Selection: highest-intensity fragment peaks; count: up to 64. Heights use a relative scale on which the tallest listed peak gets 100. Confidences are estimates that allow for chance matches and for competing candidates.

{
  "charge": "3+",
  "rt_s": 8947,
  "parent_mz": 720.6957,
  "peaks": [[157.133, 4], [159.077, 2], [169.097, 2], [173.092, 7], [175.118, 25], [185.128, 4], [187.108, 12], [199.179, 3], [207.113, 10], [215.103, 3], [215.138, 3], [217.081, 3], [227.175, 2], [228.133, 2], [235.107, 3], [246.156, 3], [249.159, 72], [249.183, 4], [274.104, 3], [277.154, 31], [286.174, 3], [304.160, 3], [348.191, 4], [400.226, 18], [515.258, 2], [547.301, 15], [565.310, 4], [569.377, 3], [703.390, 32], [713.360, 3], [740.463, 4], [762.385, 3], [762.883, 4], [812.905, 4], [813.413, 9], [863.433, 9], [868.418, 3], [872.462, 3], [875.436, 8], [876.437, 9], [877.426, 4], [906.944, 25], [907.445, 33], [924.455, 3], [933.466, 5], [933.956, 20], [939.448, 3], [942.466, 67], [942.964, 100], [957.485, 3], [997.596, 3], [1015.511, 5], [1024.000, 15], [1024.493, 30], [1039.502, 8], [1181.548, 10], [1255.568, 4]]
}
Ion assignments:
| m/z | ion |
|---|---|
| 175.118 | y1 +R |
| 547.301 | y5 |
| 703.390 | y7 +GV |
| 762.385 | y15^2 |
| 812.905 | y16^2 +T |
| 863.433 | y17^2 +T |
| 906.944 | y18^2 +S |
| 942.466 | y19^2 +A |
| 1024.000 | y20^2 +Y |
| 277.154 | b2 +IY |
| 348.191 | b3 +A |
| 933.466 | y19-H2O^2 |
| 933.956 | y19-NH3^2 |
| 249.159 | a2 |
| 157.133 | int(AL-CO) |
| 159.077 | int(AS) |
| 185.128 | int(AL) |
| 199.179 | int(LI-CO) |
| 207.113 | int(YA-CO) |
| 227.175 | int(LI) |
| 228.133 | int(IN) |
| 235.107 | int(YA) |
| 762.883 | y15^2 iso1 |
| 907.445 | y18^2 iso1 |
| 942.964 | y19^2 iso1 |
| 1024.493 | y20^2 iso1 |
Proposed peptide: IYASTTNALINTGDGVGMALR with a sodium ion in place of a proton (+21.982 Da) (unlocalised) - 0.40
Precursor neutral mass: 2159.065 Da

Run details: Biological source: Pseudomonas aeruginosa PAO1. Sample conditions: material: cells; medium: M9 minimal medium; time: 16 h (mid-log phase). The enzyme used for digestion was trypsin. The mass spectrometer was Q Exactive.